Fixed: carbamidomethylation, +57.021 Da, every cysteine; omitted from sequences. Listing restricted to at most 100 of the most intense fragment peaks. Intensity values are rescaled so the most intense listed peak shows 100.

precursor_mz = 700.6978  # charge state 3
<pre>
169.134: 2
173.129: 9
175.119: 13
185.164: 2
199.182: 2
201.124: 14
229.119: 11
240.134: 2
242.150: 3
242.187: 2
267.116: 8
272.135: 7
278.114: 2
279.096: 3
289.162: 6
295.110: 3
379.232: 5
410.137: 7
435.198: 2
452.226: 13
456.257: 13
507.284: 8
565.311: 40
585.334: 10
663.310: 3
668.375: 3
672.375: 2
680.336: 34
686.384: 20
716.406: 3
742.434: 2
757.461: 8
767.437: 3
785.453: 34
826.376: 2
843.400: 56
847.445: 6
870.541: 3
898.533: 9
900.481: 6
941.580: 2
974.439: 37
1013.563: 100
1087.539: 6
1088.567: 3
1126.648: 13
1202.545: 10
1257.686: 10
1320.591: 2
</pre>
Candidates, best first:
- ILRSDTVLDIMYDLYNR, probability 99%
Modifications: none | Elemental formula: C93H150N24O29S | Precursor mass error: -0.3 ppm | Bond coverage: 12 of 16 | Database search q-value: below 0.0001 | Observed mass: 2099.072 Da | Residues whose order the peaks leave open: I1-D5
Ion assignments:
173.129,TV-CO internal
175.119,y(1)
199.182,a(2)
201.124,TV internal
229.119,LD internal
267.116,MY-CO internal
272.135,y(2)-NH3
278.114,YN internal
279.096,YD internal
289.162,y(2)
295.110,MY internal
410.137,MYD internal
435.198,y(3)-NH3
452.226,y(3)
507.284,b(9)^2+
565.311,y(4)
585.334,b(5)
663.310,y(5)-NH3
668.375,b(6)-H2O
680.336,y(5)
686.384,b(6)
757.461,a(7)
767.437,b(7)-H2O
785.453,b(7)
826.376,y(6)-NH3
843.400,y(6)
870.541,a(8)
898.533,b(8)
974.439,y(7)
1013.563,b(9)
1126.648,b(10)
1202.545,y(9)
1257.686,b(11)

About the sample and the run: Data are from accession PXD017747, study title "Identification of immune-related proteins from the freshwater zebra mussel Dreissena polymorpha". Species of origin: Dreissena polymorpha. The proteins were cleaved with trypsin. The measurements were made on Q Exactive HF.